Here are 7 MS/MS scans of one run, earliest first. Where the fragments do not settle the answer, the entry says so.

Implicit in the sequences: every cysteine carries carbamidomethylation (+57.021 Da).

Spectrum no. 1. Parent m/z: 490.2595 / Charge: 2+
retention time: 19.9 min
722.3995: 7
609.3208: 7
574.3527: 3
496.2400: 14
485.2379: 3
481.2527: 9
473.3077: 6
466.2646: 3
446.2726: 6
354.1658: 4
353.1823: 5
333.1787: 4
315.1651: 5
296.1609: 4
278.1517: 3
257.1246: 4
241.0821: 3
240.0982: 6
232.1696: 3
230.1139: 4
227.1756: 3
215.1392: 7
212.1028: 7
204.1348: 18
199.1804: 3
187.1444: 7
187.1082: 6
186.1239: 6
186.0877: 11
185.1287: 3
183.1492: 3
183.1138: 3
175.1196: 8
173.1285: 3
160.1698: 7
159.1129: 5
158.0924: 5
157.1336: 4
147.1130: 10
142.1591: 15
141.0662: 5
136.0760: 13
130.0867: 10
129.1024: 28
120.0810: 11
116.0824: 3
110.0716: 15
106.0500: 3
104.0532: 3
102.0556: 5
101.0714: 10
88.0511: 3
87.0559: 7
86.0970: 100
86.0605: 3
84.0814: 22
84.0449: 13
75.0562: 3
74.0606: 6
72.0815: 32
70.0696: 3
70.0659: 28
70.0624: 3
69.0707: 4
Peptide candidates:
* QELLYEGK: 0.99
Formula: C44H70N10O15 | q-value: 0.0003 | Protein match: Phosphoribosylaminoimidazole-succinocarboxamide synthase (purC, B0MBN9) | Observed mass: 978.504 Da
Fragment matches: 84.0449 imm. E-H2O, 84.0814 imm. K-NH3, 86.0970 imm. L/I, 101.0714 a1+, 102.0556 imm. E, 129.1024 y1-H2O+, 130.0867 y1-NH3+, 136.0760 imm. Y, 147.1130 y1+, 186.1239 y2-H2O+, 187.1082 y2-NH3+, 199.1804 int LL-CO, 204.1348 y2+, 227.1756 int LL, 230.1139 a2+, 240.0982 b2-H2O+, 241.0821 b2-NH3+, 296.1609 y5-H2O++, 315.1651 y3-H2O+, 333.1787 y3+, 353.1823 b3-H2O+, 354.1658 b3-NH3+, 466.2646 b4-H2O+, 481.2527 precursor-H2O++, 496.2400 y4+, 609.3208 y5+, 722.3995 y6+

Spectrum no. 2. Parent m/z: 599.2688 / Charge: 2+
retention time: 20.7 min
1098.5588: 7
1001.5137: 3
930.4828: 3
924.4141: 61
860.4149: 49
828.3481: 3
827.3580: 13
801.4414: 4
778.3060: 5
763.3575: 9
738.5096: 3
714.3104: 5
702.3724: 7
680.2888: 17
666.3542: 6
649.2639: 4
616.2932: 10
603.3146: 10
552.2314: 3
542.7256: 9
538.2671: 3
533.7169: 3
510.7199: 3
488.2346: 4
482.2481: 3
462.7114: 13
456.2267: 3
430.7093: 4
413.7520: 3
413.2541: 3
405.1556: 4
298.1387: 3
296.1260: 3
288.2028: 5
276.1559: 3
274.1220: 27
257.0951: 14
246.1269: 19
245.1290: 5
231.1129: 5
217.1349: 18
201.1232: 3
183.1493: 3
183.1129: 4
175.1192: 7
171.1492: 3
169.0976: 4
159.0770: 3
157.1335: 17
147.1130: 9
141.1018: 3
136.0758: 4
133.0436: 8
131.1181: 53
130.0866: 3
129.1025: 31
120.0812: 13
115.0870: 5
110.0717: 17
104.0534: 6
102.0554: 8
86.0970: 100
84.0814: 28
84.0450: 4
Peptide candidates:
* ICPFGAM(ox)EEK: 0.99
Formula: C51H80N12O17S2 | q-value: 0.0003 | Protein match: Electron transfer flavoprotein FAD-binding domain protein (etfA, B0MCR0) | Observed mass: 1196.523 Da
Fragment matches: 84.0450 imm. E-H2O, 84.0814 imm. K-NH3, 86.0970 imm. L/I, 102.0554 imm. E, 104.0534 imm. M, 120.0812 imm. F, 129.1025 y1-H2O+, 130.0866 y1-NH3+, 133.0436 imm. C(cam), 147.1130 y1+, 217.1349 int PF-CO, 245.1290 int PF, 246.1269 a2+, 274.1220 b2+, 276.1559 y2+, 430.7093 y8-CH4SO++, 462.7114 y8++, 488.2346 y4-CH4SO+, 533.7169 y9-H2O++, 542.7256 y9++, 552.2314 y4+, 616.2932 y6-CH4SO+, 649.2639 int PFGAM(ox)E, 680.2888 y6+, 763.3575 y7-CH4SO+, 827.3580 y7+, 860.4149 y8-CH4SO+, 924.4141 y8+

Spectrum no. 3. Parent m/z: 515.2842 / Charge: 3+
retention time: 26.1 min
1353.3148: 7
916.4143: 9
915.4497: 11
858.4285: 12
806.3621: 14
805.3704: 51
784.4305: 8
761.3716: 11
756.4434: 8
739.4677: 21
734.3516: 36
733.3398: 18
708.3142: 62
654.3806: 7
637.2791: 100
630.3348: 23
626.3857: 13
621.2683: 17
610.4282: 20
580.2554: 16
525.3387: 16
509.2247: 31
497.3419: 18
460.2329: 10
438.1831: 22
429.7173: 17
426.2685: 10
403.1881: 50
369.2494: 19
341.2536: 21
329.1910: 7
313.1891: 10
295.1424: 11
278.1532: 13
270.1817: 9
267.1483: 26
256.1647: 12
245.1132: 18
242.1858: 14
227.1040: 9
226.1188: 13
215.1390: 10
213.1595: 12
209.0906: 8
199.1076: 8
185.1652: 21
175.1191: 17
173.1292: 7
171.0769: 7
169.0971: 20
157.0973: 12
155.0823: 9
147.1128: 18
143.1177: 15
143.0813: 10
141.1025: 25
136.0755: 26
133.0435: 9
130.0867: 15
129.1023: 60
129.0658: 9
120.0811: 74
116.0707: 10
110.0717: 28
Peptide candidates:
* IKVIGVEPAGAACMK: 0.99
Formula: C67H118N18O19S2 | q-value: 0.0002 | Protein match: L-threonine dehydratase catabolic TdcB (ilvA, B0M9W3) | Observed mass: 1542.831 Da
Fragment matches: 129.1023 y1-H2O+, 130.0867 y1-NH3+, 133.0435 imm. C(cam), 147.1128 y1+, 226.1188 int PAG, 242.1858 b2+, 270.1817 int VIG, 278.1532 y2+, 341.2536 b3+, 369.2494 int VIGV, 403.1881 y8++, 438.1831 y3+, 509.2247 y4+, 580.2554 y5+, 610.4282 b6+, 637.2791 y6+, 708.3142 y7+, 739.4677 b7+, 805.3704 y8+

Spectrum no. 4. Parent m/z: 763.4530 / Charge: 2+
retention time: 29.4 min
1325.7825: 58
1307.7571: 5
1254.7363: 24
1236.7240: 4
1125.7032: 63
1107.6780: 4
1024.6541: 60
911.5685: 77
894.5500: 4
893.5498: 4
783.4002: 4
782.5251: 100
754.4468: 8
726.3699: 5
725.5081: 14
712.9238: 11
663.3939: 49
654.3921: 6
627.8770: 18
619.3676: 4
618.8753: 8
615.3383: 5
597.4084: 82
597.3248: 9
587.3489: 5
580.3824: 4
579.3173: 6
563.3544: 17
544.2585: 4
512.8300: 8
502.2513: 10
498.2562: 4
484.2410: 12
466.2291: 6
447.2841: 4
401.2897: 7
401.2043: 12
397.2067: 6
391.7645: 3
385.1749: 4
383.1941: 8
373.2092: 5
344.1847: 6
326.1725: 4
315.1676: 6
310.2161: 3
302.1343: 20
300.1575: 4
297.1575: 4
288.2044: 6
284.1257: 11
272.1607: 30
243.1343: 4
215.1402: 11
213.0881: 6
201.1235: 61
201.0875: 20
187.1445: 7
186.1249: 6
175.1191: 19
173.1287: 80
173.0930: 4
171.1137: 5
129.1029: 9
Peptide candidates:
* TVAETLEGKPVIIR: 0.99
Formula: C68H120N18O21 | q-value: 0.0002 | Protein match: Phosphoenolpyruvate-protein phosphotransferase (ptsP, B0MJA7) | Observed mass: 1524.891 Da
Fragment matches: 171.1137 int VA, 173.0930 int AE-CO, 173.1287 a2+, 175.1191 y1+, 186.1249 int GK, 187.1445 int TL-CO, 201.0875 int AE, 201.1235 b2+, 215.1402 int TL, 243.1343 int LE, 272.1607 b3+, 284.1257 int AET-H2O, 288.2044 y2+, 297.1575 int EGK-H2O, 300.1575 int VAE, 302.1343 int AET, 315.1676 int EGK, 326.1725 int ETL-H2O, 344.1847 int ETL, 373.2092 a4+, 383.1941 b4-H2O+, 391.7645 y7++, 401.2043 b4+, 401.2897 y3+, 447.2841 y8-H2O++, 484.2410 b5-H2O+, 502.2513 b5+, 512.8300 y9++, 563.3544 y10++, 580.3824 y5-NH3+, 597.3248 b6-H2O+, 597.4084 y5+, 615.3383 b6+, 618.8753 y11-H2O++, 619.3676 y11-NH3++, 627.8770 y11++, 654.3921 y12-H2O++, 663.3939 y12++, 712.9238 y13++, 725.5081 y6+, 726.3699 b7-H2O+, 754.4468 precursor-H2O++, 782.5251 y7+, 893.5498 y8-H2O+, 894.5500 y8-NH3+, 911.5685 y8+, 1024.6541 y9+, 1125.7032 y10+, 1236.7240 y11-H2O+, 1254.7363 y11+, 1325.7825 y12+

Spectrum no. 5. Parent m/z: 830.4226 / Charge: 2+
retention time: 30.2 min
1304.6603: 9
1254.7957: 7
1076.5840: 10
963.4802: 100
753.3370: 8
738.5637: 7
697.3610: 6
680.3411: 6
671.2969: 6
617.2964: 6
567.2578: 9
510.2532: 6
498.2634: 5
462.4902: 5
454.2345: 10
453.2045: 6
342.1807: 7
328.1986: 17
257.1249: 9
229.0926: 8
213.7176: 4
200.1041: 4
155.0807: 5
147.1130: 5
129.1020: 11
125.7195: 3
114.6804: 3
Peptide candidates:
* AGAGVNNIPLNEYAEK: 0.90
Formula: C72H114N20O25 | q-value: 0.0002 | Protein match: D-3-phosphoglycerate dehydrogenase (pdxB, B0MCE6) | Observed mass: 1658.831 Da
Fragment matches: 129.1020 y1-H2O+, 147.1130 y1+, 200.1041 b3+, 229.0926 int NN, 257.1249 b4+, 342.1807 int NNI, 453.2045 b6-NH3+, 510.2532 y4+, 567.2578 b7-NH3+, 617.2964 int PLNEY, 680.3411 b8-NH3+, 697.3610 b8+, 753.3370 y6+, 963.4802 y8+, 1304.6603 y11+

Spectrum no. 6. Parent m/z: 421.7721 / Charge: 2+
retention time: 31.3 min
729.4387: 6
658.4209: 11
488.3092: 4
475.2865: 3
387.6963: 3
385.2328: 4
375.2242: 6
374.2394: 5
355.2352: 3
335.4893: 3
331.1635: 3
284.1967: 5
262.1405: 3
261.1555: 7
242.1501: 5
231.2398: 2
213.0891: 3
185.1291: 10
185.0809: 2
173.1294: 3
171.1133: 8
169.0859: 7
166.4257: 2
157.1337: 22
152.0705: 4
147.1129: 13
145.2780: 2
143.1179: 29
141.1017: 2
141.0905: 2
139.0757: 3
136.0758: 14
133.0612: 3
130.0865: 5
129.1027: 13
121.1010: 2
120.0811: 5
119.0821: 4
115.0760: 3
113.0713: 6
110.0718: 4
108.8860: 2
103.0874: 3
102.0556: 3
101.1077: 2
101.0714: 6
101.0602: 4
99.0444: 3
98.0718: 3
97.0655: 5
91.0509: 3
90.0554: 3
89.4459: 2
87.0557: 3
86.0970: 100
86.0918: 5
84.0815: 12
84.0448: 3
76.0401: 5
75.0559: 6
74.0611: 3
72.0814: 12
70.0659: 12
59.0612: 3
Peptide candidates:
* GLAIEVLK: 0.75
Observed mass: 841.530 Da
Fragment matches: 72.0814 imm. V, 84.0448 imm. E-H2O, 84.0815 imm. K-NH3, 86.0970 imm. L/I, 101.1077 imm. K, 102.0556 imm. E, 129.1027 y1-H2O+, 130.0865 y1-NH3+, 143.1179 a2+, 147.1129 y1+, 171.1133 b2+, 242.1501 b3+, 355.2352 b4+, 488.3092 y4+

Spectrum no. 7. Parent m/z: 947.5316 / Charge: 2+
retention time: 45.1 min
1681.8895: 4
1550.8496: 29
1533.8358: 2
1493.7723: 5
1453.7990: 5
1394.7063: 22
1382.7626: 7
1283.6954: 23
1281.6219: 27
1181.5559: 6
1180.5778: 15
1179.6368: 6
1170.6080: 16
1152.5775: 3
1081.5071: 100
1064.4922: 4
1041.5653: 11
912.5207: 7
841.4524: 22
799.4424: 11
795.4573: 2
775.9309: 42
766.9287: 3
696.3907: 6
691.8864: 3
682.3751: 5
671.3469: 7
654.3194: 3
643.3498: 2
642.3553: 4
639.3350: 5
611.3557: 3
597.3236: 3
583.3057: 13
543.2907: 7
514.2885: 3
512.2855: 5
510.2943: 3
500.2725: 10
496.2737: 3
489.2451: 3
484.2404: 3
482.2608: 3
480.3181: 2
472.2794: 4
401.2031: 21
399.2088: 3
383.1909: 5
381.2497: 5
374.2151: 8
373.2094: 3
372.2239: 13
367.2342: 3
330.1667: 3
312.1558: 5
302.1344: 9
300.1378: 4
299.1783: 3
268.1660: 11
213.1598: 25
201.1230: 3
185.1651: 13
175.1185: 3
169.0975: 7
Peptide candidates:
* VIMPAVLEEIKQGNPGAK: 0.99
Formula: C84H144N22O25S | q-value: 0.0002 | Protein match: Uncharacterized protein (ANACAC_01344, B0MCQ2) | Observed mass: 1893.049 Da
Fragment matches: 169.0975 int PA, 185.1651 a2+, 201.1230 y2-NH3+, 213.1598 b2+, 268.1660 int PAV, 300.1378 int MPA, 372.2239 y4+, 381.2497 int PAVL, 399.2088 int MPAV, 500.2725 int EEIK, 510.2943 int PAVLE, 512.2855 b5+, 543.2907 y6+, 611.3557 b6+, 639.3350 int PAVLEE, 642.3553 y12++, 654.3194 y7-NH3+, 671.3469 y7+, 691.8864 y13++, 696.3907 b13-NH3++, 766.9287 y15-H2O++, 775.9309 y15++, 799.4424 y8+, 841.4524 y16++, 912.5207 y9+, 1041.5653 y10+, 1170.6080 y11+, 1283.6954 y12+, 1382.7626 y13+, 1453.7990 y14+, 1533.8358 y15-NH3+, 1550.8496 y15+, 1681.8895 y16+

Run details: Organisms in this study: Anaerostipes caccae and Pseudoramibacter alactolyticus. Experimental condition: material: cells; time: mid-exponential phase. Protease: trypsin. Instrument: Q Exactive; fragmentation: HCD.